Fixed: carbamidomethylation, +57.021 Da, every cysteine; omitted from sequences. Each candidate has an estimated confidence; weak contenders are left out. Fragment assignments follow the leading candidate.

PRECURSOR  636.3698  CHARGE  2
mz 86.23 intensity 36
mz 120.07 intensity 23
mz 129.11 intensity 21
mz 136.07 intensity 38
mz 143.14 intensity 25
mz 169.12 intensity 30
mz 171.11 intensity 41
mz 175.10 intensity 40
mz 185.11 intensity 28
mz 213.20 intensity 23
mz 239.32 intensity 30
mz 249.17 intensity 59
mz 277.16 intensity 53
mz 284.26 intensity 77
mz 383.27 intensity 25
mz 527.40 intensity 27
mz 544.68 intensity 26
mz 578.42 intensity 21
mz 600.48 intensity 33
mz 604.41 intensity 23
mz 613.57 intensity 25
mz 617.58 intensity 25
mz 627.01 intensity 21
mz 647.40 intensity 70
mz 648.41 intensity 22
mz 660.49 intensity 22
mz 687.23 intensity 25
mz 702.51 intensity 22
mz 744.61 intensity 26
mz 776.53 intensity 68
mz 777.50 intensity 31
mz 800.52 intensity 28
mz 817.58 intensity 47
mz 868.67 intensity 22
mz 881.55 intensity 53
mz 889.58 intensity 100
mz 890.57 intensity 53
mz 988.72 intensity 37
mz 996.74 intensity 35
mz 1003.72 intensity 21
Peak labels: 86.23 [immonium L/I]; 143.14 [a2]; 171.11 [b2]; 175.10 [y1]; 284.26 [b3]; 383.27 [b4]; 647.40 [y7]; 648.41 [y7 iso1]; 776.53 [y8]; 777.50 [y8 iso1]; 889.58 [y9]; 890.57 [y9 iso1]; 988.72 [y10]
Putative IDs: {"VALVLEGSAIGSR": 0.99}
Modified residues: none
Precursor error: +0.4 ppm
Share of listed intensity explained: 44%
Backbone bonds with an ion: 6 of 12
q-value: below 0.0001
Source protein: Apicomplexan specific coiled coil protein (TGME49_269330, A0A125YPX2)
Protein positions: 228-240
Protein's organism: Toxoplasma gondii
Order not shown by the fragments: V1-A2, G7-S12

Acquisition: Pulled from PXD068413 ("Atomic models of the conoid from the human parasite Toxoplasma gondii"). The sample was obtained from Toxoplasma gondii. Enzyme: trypsin. Data were collected on Orbitrap Eclipse. Low-resolution MS/MS; allow 0.5 m/z on fragment masses.